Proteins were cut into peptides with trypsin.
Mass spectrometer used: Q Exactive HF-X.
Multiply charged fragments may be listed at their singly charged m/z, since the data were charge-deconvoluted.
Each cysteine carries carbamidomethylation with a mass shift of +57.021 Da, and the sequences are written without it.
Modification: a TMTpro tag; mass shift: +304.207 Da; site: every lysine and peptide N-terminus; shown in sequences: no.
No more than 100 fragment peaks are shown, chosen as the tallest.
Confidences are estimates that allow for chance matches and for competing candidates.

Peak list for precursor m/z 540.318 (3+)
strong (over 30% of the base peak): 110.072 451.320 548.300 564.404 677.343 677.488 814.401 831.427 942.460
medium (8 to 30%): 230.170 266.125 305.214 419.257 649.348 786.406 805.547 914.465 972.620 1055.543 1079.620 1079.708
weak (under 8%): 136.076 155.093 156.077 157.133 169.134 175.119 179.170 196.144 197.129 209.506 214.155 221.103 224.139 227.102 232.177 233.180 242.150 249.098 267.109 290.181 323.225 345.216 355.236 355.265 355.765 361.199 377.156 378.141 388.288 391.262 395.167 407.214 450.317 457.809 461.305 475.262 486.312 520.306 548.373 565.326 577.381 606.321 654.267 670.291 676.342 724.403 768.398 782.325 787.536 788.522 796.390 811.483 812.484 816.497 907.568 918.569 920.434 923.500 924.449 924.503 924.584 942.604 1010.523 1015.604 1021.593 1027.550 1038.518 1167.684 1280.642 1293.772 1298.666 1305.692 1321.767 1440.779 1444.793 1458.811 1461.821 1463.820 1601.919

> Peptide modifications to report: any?
Nope.

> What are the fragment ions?
110.072: imm(H)
677.343: b3+
814.401: b4+
451.320: y1+
942.460: b5+
564.404: y2+
677.488: y3+
548.300: b2+
786.406: a4+
649.348: a3+
914.465: a5+
419.257: b1+
305.214: tag ion
1055.543: b6+
805.547: y4+
266.125: internal HQ
788.522: y4-NH3+
520.306: a2+
787.536: y4-H2O+
249.098: internal EH-H2O
267.109: internal EH
214.155: internal QL-CO
924.449: b5-H2O+
942.604: y5+
796.390: b4-H2O+
395.167: internal EHQ
1027.550: a6+
242.150: internal QL
377.156: internal EHQ-H2O
1038.518: b6-NH3+
355.236: internal QLL
391.262: a1+

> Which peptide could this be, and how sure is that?
NEEHQLLK - secure, 99%

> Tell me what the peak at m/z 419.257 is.
The ion b1+ gives the peak at m/z 419.257; it corresponds to the first residue (N), charge 1+.

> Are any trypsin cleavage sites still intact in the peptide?
No missed cleavages.

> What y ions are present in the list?
y1, y2, y3, y4 and y5.

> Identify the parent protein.
thiopurine S-methyltransferase (TPMT, A0A9F5J019), residues 43 to 50.